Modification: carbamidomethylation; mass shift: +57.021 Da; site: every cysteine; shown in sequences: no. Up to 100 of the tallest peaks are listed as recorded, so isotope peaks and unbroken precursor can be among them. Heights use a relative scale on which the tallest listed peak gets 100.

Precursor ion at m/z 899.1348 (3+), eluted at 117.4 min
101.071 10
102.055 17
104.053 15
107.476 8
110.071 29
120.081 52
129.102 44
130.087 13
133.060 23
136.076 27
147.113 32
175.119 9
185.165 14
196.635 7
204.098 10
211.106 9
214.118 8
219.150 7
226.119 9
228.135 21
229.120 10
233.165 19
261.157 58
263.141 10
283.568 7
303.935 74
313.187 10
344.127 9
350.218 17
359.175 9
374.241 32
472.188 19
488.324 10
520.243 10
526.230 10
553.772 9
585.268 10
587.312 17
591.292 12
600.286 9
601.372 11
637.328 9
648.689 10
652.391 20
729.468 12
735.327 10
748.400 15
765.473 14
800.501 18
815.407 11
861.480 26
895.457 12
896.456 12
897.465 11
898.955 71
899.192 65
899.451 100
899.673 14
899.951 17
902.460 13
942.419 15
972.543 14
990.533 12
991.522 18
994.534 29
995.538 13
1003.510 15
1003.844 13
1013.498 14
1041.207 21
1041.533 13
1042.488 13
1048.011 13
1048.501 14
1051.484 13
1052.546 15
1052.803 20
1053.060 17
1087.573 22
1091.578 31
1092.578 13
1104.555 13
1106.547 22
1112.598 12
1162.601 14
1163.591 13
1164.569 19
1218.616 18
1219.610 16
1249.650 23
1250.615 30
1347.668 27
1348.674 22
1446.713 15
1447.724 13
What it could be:
1. KLFVQLAGDDMEVSATELM[+15.9949]NILNK, probability 90%
Formula: C117H195N29O39S2
Monoisotopic mass: 2694.3608 Da
Intensity explained: 35%
Backbone bonds with an ion: 17 of 23
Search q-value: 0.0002
Precursor neutral mass: 2694.383 Da
Interpreted peaks: y1 = 147.113; y2 = 261.157; y3 = 374.241; y5 = 601.372; y6 = 748.400; y7 = 861.480; y8 = 990.533; y9 = 1091.578; y10 = 1162.601; y11 = 1249.650; b4 = 488.324; b6 = 729.468; b7 = 800.501; b9 = 972.543; b10 = 1087.573; b11 = 1218.616; b12 = 1347.668; b13 = 1446.713; b19++ = 1048.011; y1-H2O = 129.102; y1-NH3 = 130.087; internal QLA = 313.187; immonium Q = 101.071; immonium E = 102.055; immonium M = 104.053; immonium F = 120.081; y9 isotope = 1092.578; b11 isotope = 1219.610; b12 isotope = 1348.674; b13 isotope = 1447.724

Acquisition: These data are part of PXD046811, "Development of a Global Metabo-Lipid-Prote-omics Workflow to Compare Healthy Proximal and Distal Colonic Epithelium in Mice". Sampled organism(s): Mus musculus. Enzyme used for proteolysis: trypsin. Note that the data were acquired on Q Exactive HF-X with HCD fragmentation.